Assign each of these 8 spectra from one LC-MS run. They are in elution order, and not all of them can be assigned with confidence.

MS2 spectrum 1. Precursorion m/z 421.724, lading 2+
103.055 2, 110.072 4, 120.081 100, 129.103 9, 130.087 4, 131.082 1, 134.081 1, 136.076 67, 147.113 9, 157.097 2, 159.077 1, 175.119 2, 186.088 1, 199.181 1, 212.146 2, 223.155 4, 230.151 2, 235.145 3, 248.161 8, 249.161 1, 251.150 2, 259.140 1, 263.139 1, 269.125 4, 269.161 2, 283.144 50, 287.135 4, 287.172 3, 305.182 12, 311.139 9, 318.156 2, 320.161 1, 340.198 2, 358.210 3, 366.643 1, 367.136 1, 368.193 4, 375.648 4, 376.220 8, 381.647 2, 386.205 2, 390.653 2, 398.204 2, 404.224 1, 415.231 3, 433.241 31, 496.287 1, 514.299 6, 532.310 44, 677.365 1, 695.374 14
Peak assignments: 147.11 y1 +K | 248.16 y2 +T | 305.18 y3 +G | 376.22 y4 +A | 433.24 y5 +G | 532.31 y6 +V | 695.37 y7 +Y | 311.14 b2 +FY | 129.10 y1-H2O | 130.09 y1-NH3 | 230.15 y2-H2O | 287.17 y3-H2O | 358.21 y4-H2O | 415.23 y5-H2O | 514.30 y6-H2O | 677.37 y7-H2O | 283.14 a2 | 131.08 GT-CO internal | 157.10 VG internal | 159.08 GT internal | 186.09 GAG internal | 235.15 YV-CO internal | 263.14 YV internal | 287.14 GAGT internal | 320.16 YVG internal | 120.08 imm. F | 136.08 imm. Y
Candidates:
1. FYVGAGTK (0.99)
PTMs: none
Cleavages seen: 7 of 7
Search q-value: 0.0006

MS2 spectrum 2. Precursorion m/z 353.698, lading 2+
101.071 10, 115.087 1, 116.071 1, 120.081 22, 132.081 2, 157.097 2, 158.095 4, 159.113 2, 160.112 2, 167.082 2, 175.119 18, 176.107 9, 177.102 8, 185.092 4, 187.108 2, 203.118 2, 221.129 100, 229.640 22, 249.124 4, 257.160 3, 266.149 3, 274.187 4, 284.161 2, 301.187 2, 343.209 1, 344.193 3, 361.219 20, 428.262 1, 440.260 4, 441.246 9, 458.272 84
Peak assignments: no assignments
Candidates: no confident match

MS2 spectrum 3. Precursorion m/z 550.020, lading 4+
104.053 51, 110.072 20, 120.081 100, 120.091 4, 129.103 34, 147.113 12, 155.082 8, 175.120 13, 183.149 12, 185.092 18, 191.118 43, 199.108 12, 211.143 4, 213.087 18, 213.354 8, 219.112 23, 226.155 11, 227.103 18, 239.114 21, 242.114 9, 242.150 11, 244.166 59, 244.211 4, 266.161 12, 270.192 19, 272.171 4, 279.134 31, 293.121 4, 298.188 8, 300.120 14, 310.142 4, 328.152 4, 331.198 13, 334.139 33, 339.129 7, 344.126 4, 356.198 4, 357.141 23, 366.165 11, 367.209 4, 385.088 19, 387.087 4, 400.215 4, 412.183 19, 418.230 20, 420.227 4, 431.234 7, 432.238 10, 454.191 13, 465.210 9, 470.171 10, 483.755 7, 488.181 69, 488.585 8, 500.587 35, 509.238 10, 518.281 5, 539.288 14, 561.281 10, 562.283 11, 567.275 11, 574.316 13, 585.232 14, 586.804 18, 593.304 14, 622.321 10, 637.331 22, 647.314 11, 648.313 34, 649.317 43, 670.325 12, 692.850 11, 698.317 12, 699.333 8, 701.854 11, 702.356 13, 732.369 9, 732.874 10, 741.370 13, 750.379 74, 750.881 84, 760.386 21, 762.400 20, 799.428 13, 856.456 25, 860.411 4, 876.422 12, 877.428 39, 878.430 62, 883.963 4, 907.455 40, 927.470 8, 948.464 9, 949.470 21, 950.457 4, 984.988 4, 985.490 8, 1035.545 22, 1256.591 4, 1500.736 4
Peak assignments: 147.11 y1 +K | 244.17 y2 +P | 331.20 y3 +S | 418.23 y4 +S | 574.32 y6 +GV | 760.39 y8 +GE | 907.46 y9 +F | 1035.55 y10 +K | 518.28 y10++ | 586.80 y11++ +H | 637.33 y12++ +T | 701.85 y13++ +E | 750.38 y14++ +P | 500.59 y14+++ | 883.96 y17++ +GPL | 927.47 y18++ +S | 984.99 y19++ +D | 344.13 b3 +MPD | 488.18 b5 +SG | 585.23 b6 +P | 698.32 b7 +L | 129.10 y1-H2O | 226.16 y2-H2O | 400.22 y4-H2O | 692.85 y13-H2O++ | 741.37 y14-H2O++ | 470.17 b5-H2O | 670.33 a7 | 242.11 SGP internal | 300.12 PDS internal | 310.14 PET-H2O internal | 328.15 PET internal | 334.14 FGE internal | 357.14 PDSG internal | 367.21 THK internal | 454.19 PDSGP internal | 465.21 PETH internal | 567.28 PDSGPL internal | 593.30 PETHK internal | 104.05 imm. M | 110.07 imm. H | 120.08 imm. F | 702.36 y13++ isotope | 750.88 y14++ isotope | 985.49 y19++ isotope
Candidates:
1. MPDSGPLPETHKFGEGVSSPK (0.99)
PTMs: none
Cleavages seen: 17 of 20
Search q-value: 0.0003
Species: Homo sapiens

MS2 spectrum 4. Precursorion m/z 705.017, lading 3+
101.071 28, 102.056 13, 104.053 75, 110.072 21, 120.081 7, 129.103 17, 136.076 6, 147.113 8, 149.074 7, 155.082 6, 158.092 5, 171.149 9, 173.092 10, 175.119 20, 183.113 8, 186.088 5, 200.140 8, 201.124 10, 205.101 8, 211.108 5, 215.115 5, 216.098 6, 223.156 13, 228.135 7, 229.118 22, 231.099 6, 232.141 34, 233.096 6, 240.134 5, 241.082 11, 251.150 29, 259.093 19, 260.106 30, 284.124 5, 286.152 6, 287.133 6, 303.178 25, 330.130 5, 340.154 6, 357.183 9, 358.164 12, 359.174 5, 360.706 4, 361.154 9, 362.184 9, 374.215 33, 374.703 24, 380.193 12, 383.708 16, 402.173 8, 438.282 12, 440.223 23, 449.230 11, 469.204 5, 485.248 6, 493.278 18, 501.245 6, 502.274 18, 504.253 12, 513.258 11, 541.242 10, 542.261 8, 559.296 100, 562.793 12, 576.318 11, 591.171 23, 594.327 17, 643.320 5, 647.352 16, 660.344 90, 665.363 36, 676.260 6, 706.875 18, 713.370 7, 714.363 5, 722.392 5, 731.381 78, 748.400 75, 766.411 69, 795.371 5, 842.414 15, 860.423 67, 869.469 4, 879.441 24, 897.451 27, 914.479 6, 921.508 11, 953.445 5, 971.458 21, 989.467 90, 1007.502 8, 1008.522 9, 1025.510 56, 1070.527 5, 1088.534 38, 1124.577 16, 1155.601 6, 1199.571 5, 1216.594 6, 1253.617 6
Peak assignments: 175.12 y1 +R | 232.14 y2 +G | 303.18 y3 +A | 374.22 y4 +A | 502.27 y5 +Q | 559.30 y6 +G | 660.34 y7 +T | 731.38 y8 +A | 860.42 y9 +E | 989.47 y10 +E | 1088.53 y11 +V | 1216.59 y12 +Q | 251.15 b2 +HL | 380.19 b3 +E | 493.28 b4 +L | 594.33 b5 +T | 665.36 b6 +A | 766.41 b7 +T | 383.71 b7++ | 897.45 b8 +M | 449.23 b8++ | 1025.51 b9 +Q | 513.26 b9++ | 1124.58 b10 +V | 562.79 b10++ | 1253.62 b11 +E | 158.09 y1-NH3 | 215.12 y2-NH3 | 286.15 y3-NH3 | 485.25 y5-NH3 | 643.32 y7-NH3 | 713.37 y8-H2O | 842.41 y9-H2O | 971.46 y10-H2O | 1070.53 y11-H2O | 1199.57 y12-NH3 | 362.18 b3-H2O | 576.32 b5-H2O | 647.35 b6-H2O | 748.40 b7-H2O | 374.70 b7-H2O++ | 879.44 b8-H2O | 440.22 b8-H2O++ | 1007.50 b9-H2O | 504.25 b9-H2O++ | 223.16 a2 | 155.08 TA-H2O internal | 173.09 TA internal | 186.09 GQ internal | 200.14 QV-CO internal | 201.12 VE-CO internal | 205.10 TM-CO internal | 211.11 VE-H2O internal | 228.14 QV internal | 229.12 VE internal | 231.10 EE-CO internal | 233.10 TM internal | 241.08 EE-H2O internal | 259.09 EE internal | 260.11 MQ internal | 287.13 TGQ internal | 330.13 EEA internal | 340.15 VEE-H2O internal | 358.16 VEE internal | 359.17 MQV internal | 361.15 TMQ internal | 101.07 imm. Q | 102.06 imm. E | 104.05 imm. M | 110.07 imm. H
Candidates:
1. HLELTATMQVEEATGQAAGR (0.99)
PTMs: none
Cleavages seen: 18 of 19
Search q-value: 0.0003
Species: Homo sapiens

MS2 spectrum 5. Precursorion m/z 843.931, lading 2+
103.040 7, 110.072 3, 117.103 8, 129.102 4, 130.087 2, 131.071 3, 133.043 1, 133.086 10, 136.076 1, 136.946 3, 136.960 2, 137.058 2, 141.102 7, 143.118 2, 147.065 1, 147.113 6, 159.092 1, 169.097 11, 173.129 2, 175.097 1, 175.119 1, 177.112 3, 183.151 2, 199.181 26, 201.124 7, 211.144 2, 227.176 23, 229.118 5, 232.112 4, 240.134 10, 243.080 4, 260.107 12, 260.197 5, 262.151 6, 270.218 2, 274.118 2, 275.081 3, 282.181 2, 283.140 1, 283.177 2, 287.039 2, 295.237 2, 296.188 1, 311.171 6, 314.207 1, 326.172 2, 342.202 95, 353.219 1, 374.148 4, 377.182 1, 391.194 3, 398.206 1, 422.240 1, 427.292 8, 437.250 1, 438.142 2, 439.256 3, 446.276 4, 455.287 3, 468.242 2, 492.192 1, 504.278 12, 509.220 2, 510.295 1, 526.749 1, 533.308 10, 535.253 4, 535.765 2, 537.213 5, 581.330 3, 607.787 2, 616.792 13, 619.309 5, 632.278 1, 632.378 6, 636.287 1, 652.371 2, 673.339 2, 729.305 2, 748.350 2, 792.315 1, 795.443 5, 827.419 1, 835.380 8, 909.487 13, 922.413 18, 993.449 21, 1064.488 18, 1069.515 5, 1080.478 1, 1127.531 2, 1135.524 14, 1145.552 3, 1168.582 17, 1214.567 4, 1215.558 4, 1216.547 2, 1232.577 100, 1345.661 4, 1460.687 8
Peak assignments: 262.15 y2 +RS | 391.19 y3 +E | 504.28 y4 +I | 619.31 y5 +D | 748.35 y6 +E | 835.38 y7 +S | 922.41 y8 +S | 993.45 y9 +A | 1064.49 y10 +A | 1135.52 y11 +A | 1232.58 y12 +P | 616.79 y12++ | 1345.66 y13 +L | 673.34 y13++ | 1460.69 y14 +D | 227.18 b2 +LL | 342.20 b3 +D | 455.29 b4 +L | 1214.57 y12-H2O | 1215.56 y12-NH3 | 607.79 y12-H2O++ | 199.18 a2 | 314.21 a3 | 427.29 a4 | 141.10 PA-CO internal | 169.10 PA internal | 183.15 LP-CO internal | 201.12 LD-CO internal | 211.14 LP internal | 229.12 LD internal | 240.13 PAA internal | 282.18 LPA internal | 311.17 PAAA internal | 326.17 DLP internal | 353.22 LPAA internal | 398.21 PAAAS internal | 439.26 LDLP internal
Candidates:
1. LLDLPAAASSEDIERS (0.99)
PTMs: none
Cleavages seen: 13 of 15
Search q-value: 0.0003
Species: Homo sapiens

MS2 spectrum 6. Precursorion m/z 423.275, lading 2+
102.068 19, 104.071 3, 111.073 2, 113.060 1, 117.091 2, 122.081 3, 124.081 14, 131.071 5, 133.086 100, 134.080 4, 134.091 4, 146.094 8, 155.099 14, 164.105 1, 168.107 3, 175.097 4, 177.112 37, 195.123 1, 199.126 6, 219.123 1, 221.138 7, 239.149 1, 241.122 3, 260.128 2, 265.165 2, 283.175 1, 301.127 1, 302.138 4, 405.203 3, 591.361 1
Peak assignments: no assignments
Candidates: unidentified

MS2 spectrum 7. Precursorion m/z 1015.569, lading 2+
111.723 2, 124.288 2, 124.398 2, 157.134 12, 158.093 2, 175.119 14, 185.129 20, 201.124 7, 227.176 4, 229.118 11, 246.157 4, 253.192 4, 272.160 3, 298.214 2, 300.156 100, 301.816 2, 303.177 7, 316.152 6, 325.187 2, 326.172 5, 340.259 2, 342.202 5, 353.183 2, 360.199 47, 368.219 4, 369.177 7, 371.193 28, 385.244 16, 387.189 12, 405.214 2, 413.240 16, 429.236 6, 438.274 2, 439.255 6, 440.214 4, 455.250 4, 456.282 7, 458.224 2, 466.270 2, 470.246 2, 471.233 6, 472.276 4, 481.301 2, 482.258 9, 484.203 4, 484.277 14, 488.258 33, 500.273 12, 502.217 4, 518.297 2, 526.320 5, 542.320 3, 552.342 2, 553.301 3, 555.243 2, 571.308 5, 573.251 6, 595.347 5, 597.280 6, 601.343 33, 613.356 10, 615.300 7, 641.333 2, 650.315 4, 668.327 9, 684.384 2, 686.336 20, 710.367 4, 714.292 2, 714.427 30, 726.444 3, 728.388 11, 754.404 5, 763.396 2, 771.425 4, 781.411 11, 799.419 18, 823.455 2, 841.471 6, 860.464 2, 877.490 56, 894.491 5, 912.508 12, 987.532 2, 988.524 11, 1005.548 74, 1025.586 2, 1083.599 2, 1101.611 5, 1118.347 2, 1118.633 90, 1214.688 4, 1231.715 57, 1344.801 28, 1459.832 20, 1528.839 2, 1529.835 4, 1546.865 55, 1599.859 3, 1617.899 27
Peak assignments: 175.12 y1 +R | 246.16 y2 +A | 303.18 y3 +G | 360.20 y4 +G | 488.26 y5 +Q | 601.34 y6 +L | 714.43 y7 +L | 877.49 y8 +Y | 1005.55 y9 +Q | 1118.63 y10 +L | 1231.72 y11 +L | 1344.80 y12 +L | 1459.83 y13 +D | 1546.87 y14 +S | 1617.90 y15 +A | 185.13 b2 +LA | 300.16 b3 +D | 413.24 b4 +L | 484.28 b5 +A | 571.31 b6 +S | 686.34 b7 +D | 799.42 b8 +L | 912.51 b9 +L | 1025.59 b10 +L | 158.09 y1-NH3 | 471.23 y5-NH3 | 860.46 y8-NH3 | 988.52 y9-NH3 | 1101.61 y10-NH3 | 1214.69 y11-NH3 | 1528.84 y14-H2O | 1529.84 y14-NH3 | 466.27 b5-H2O | 553.30 b6-H2O | 668.33 b7-H2O | 781.41 b8-H2O | 894.49 b9-H2O | 157.13 a2 | 272.16 a3 | 385.24 a4 | 456.28 a5 | 771.43 a8 | 201.12 DL-CO internal | 227.18 LL internal | 229.12 DL internal | 316.15 SDL internal | 340.26 LLL internal | 342.20 DLL internal | 371.19 ADLA internal | 387.19 DLAS internal | 405.21 LQY internal | 429.24 SDLL internal | 518.30 LLQY internal
Candidates:
1. LADLASDLLLQYLLQGGAR (0.99)
PTMs: none
Cleavages seen: 17 of 18
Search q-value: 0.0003

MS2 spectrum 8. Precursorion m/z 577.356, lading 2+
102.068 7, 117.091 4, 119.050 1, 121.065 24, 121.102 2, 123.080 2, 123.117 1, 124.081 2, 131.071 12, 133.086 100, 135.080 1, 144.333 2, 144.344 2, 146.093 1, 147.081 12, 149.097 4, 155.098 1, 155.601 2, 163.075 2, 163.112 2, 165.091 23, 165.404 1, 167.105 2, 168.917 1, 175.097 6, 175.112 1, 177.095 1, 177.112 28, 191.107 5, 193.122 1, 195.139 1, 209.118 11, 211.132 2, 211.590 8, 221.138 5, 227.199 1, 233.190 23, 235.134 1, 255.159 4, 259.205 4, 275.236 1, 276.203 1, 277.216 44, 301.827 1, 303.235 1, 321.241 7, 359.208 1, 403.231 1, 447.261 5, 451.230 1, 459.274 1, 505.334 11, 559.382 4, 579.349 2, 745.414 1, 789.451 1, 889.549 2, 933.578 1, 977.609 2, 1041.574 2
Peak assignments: no assignments
Candidates: unknown

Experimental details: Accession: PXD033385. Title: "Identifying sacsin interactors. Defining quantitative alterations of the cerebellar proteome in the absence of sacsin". Species listed for the study: Homo sapiens and Mus musculus. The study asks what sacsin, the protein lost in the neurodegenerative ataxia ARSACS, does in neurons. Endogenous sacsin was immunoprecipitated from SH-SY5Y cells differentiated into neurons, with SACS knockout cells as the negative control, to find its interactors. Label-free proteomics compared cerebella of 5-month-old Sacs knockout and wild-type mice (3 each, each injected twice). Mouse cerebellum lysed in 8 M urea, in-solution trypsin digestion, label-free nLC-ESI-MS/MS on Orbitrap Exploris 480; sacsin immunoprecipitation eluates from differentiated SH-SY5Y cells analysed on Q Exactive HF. Proteins were cut into peptides with trypsin. The spectra were recorded with HCD fragmentation.